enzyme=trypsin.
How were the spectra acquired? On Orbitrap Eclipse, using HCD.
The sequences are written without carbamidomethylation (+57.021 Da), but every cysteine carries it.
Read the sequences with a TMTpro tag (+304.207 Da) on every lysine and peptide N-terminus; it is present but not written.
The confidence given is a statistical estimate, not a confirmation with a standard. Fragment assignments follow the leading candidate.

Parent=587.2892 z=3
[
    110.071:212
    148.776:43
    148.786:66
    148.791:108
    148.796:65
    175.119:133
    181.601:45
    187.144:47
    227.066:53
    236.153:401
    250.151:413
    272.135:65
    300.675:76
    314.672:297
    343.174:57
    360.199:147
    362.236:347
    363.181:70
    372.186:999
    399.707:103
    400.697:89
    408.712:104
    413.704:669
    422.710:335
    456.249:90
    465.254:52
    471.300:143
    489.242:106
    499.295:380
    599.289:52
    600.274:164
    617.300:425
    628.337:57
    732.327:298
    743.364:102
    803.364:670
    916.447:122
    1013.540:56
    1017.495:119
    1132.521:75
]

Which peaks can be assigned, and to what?
- 175.119: y1 +R
- 360.199: y3 +AN
- 489.242: y4 +E
- 617.300: y5 +Q
- 732.327: y6 +D
- 803.364: y7 +A
- 916.447: y8 +I
- 1017.495: y9 +T
- 1132.521: y10 +D
- 362.236: b1 +G
- 499.295: b2 +H
- 250.151: b2^2+
- 628.337: b3 +E
- 314.672: b3^2+
- 743.364: b4 +D
- 372.186: b4^2+
- 422.710: b5^2+ +T
- 272.135: y2-NH3
- 343.174: y3-NH3
- 599.289: y5-H2O
- 600.274: y5-NH3
- 363.181: b4-H2O^2+
- 413.704: b5-H2O^2+
- 471.300: a2
- 110.071: imm. H

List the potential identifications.
GHEDTIADQEANR (0.99)

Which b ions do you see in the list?
b1, b2, b3, b4 and b5.